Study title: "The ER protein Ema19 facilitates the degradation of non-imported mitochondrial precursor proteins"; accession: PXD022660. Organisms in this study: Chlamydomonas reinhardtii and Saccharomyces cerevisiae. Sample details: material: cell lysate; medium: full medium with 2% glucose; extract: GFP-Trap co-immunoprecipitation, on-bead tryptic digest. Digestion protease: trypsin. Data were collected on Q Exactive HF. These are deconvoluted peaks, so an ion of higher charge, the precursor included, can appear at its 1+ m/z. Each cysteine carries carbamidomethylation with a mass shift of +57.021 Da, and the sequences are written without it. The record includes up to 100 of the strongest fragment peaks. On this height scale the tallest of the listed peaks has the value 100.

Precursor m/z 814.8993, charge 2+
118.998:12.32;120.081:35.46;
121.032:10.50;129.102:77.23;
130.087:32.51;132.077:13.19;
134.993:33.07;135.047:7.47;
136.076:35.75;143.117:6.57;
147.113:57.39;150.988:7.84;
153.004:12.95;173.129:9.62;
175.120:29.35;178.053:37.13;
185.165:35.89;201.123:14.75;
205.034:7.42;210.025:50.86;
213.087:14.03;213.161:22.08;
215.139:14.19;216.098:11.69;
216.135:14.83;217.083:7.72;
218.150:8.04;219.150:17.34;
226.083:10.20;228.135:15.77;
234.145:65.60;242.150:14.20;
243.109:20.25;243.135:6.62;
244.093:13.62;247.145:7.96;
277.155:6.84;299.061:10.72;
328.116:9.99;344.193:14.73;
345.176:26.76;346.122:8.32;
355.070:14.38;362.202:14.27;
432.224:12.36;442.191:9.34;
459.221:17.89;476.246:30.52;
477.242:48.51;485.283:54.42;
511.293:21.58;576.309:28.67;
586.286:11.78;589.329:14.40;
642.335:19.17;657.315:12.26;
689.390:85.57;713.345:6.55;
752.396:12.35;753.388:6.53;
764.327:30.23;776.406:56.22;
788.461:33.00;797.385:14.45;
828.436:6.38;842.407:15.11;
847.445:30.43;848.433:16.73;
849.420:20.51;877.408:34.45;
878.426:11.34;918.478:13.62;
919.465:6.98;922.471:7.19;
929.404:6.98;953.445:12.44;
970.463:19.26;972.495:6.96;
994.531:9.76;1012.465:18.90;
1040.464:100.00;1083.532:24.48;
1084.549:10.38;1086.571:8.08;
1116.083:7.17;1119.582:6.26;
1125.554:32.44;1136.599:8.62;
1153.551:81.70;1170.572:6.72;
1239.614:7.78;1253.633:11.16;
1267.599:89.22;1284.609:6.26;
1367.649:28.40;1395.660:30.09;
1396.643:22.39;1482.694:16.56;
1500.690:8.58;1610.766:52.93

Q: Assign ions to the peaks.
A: 120.081 (F immonium), 129.102 (y1-H2O), 130.087 (y1-NH3), 136.076 (Y immonium), 147.113 (y1), 213.087 (b2-H2O), 216.135 (y2-H2O), 234.145 (y2), 328.116 (b3-H2O), 344.193 (y3-H2O), 345.176 (y3-NH3), 346.122 (b3), 362.202 (y3), 459.221 (y4-NH3), 476.246 (y4), 511.293 (y8++), 589.329 (y5), 642.335 (y10++), 752.396 (y6), 764.327 (b6), 877.408 (b7), 1040.464 (b8), 1119.582 (y9-NH3), 1125.554 (a9), 1136.599 (y9), 1153.551 (b9), 1267.599 (b10), 1395.660 (b11), 1482.694 (b12)

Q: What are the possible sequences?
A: (+42.01)-STDFDRIYLNQSK [99%]

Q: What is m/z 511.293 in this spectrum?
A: The peak at m/z 511.293 is the ion y8++, which here means the last 8 residues (RIYLNQSK), charge 2+.

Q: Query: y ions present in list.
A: y1, y2, y3, y4, y5, y6, y8, y9 and y10.

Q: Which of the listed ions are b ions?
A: b3, b6, b7, b8, b9, b10, b11 and b12.

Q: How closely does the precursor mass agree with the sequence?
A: We calculate m/z 814.8994, so the error is -0.1 ppm.